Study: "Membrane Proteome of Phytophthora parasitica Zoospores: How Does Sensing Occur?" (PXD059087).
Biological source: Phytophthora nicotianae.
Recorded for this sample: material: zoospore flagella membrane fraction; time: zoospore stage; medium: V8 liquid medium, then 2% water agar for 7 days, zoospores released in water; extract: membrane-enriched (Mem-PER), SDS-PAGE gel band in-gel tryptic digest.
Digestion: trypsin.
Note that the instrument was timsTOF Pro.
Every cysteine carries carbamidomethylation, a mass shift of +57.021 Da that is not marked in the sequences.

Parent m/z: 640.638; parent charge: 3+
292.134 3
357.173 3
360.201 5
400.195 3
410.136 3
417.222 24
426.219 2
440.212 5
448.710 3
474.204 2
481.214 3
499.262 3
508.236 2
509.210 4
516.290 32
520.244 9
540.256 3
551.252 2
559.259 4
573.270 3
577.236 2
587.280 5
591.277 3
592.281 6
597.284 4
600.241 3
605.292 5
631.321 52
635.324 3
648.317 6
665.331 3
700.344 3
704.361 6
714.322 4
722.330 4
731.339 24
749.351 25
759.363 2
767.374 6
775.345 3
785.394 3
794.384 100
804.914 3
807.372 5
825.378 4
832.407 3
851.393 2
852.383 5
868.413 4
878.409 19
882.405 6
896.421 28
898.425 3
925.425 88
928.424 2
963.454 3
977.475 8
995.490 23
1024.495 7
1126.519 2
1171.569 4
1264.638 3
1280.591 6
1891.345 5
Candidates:
1. YQIDGATFVMYDVGGQR: 0.98
Modified residues: none | Theoretical neutral mass: 1918.8883 Da | Intensity explained: 74% | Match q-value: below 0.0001 | Neutral mass: 1918.892 Da
Fragment annotation:
292.134 3 b(2)
357.173 3 n/a
360.201 5 y(3)
400.195 3 y(4)-NH3
410.136 3 n/a
417.222 24 y(4)
426.219 2 n/a
440.212 5 n/a
448.710 3 n/a
474.204 2 n/a
481.214 3 n/a
499.262 3 y(5)-NH3
508.236 2 n/a
509.210 4 internal-VMYD
516.290 32 y(5)
520.244 9 b(4)
540.256 3 n/a
551.252 2 n/a
559.259 4 b(5)-H2O
573.270 3 n/a
577.236 2 n/a
587.280 5 n/a
591.277 3 n/a
592.281 6 n/a
597.284 4 n/a
600.241 3 n/a
605.292 5 n/a
631.321 52 y(6)
635.324 3 n/a
648.317 6 n/a
665.331 3 n/a
700.344 3 n/a
704.361 6 n/a
714.322 4 n/a
722.330 4 n/a
731.339 24 b(7)-H2O
749.351 25 b(7)
759.363 2 n/a
767.374 6 n/a
775.345 3 n/a
785.394 3 n/a
794.384 100 y(7)
804.914 3 n/a
807.372 5 n/a
825.378 4 n/a
832.407 3 n/a
851.393 2 n/a
852.383 5 n/a
868.413 4 n/a
878.409 19 b(8)-H2O
882.405 6 n/a
896.421 28 b(8)
898.425 3 n/a
925.425 88 y(8)
928.424 2 n/a
963.454 3 n/a
977.475 8 b(9)-H2O
995.490 23 b(9)
1024.495 7 y(9)
1126.519 2 n/a
1171.569 4 y(10)
1264.638 3 n/a
1280.591 6 n/a
1891.345 5 n/a